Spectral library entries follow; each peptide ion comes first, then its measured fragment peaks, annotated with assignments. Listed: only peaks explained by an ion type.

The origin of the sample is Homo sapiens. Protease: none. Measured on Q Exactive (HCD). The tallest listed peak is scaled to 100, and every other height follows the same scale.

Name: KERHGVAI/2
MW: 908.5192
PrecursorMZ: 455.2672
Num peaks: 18
72.082 49 imm(V)
84.045 27 imm(E-H2O)
84.081 100 imm(K-NH3)
86.097 85 imm(L/I)
102.055 31 imm(E)
110.072 37 imm(H)
112.087 13 imm(R-NH3)
132.102 38 y1
203.139 21 y2
240.134 15 b2-H2O
345.689 7 b6-NH3 2+
354.201 56 b6 2+
381.207 7 b7-NH3 2+
389.720 68 b7 2+
414.244 6 b3
446.262 10 precursor-H2O 2+
707.395 18 b6
781.426 15 y7
Match probability: 0.95

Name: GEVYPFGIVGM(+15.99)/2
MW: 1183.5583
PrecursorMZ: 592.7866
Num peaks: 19
86.098 84 imm(L/I)
102.055 10 imm(E)
120.081 96 imm(F)
136.076 36 imm(Y)
159.076 44 a2
166.053 53 y1
187.071 79 b2
223.075 84 y2
258.145 25 a3
286.139 100 b3
302.150 26 int PFG
322.143 43 y3
415.234 47 int PFGI
492.246 9 y5
514.303 32 int PFGIV
571.327 8 int PFGIVG
672.371 16 y7-CH4SO
736.369 68 y7
899.430 11 y8
Match probability: 0.99

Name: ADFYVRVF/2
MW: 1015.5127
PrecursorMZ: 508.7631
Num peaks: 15
72.081 27 imm(V)
120.081 100 imm(F)
136.076 11 imm(Y)
159.076 20 a2
166.086 7 y1
187.071 23 b2
283.144 15 int FY-CO
311.138 5 int FY
334.139 9 b3
421.256 15 y3
520.325 58 y4
683.387 57 y5
752.380 3 b6
830.455 32 y6
945.480 6 y7
Match probability: 0.99

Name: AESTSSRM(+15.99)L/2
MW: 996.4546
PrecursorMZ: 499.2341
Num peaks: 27
74.061 4 imm(T)
84.045 6 imm(E-H2O)
86.097 13 imm(L/I)
102.055 24 imm(E)
132.102 5 y1
161.092 8 int ST-CO
171.077 5 int ST-H2O
173.092 100 a2
189.087 12 int ST
201.087 90 b2
270.107 6 b3-H2O
288.119 9 b3
371.159 5 b4-H2O
390.190 5 y7-H2O 2+
435.239 5 y3
458.274 3 y4-CH4SO
467.232 3 precursor-CH4SO 2+
522.271 17 y4
545.306 10 y5-CH4SO
609.302 42 y5
646.349 10 y6-CH4SO
710.349 25 y6
719.335 2 b7
733.384 45 y7-CH4SO
779.371 5 y7-H2O
797.381 98 y7
908.408 3 y8-H2O
Match probability: 0.99

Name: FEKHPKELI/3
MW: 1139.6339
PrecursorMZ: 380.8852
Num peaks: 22
84.045 10 imm(E-H2O)
84.081 30 imm(K-NH3)
86.097 100 imm(L/I)
102.055 13 imm(E)
110.072 12 imm(H)
120.081 59 imm(F)
132.102 33 y1
226.155 5 int PK
249.123 10 a2
262.634 3 b4-H2O 2+
271.639 3 b4 2+
277.117 5 b2
300.191 6 y5 2+
387.200 4 b3-H2O
439.727 5 b7-H2O 2+
448.732 5 b7 2+
468.283 5 int PKEL
497.286 3 y8 2+
505.276 11 b8 2+
524.262 10 b4-H2O
599.378 7 y5
878.440 3 b7-H2O
Match probability: 0.99

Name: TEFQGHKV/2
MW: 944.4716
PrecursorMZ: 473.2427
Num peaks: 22
72.082 80 imm(V)
74.061 35 a1
84.045 24 imm(E-H2O)
84.081 55 imm(K-NH3)
101.071 15 imm(Q)
102.055 34 imm(E)
110.072 21 imm(H)
118.087 11 y1
120.081 36 imm(F)
203.103 100 a2
213.087 9 b2-H2O
231.097 90 b2
246.181 17 y2
358.196 22 y6 2+
383.241 9 y3
413.709 10 y7-H2O 2+
440.263 24 y4
470.212 11 int FQGH
551.293 12 y5-NH3
568.320 15 y5
715.384 81 y6
844.436 8 y7
Match probability: 0.99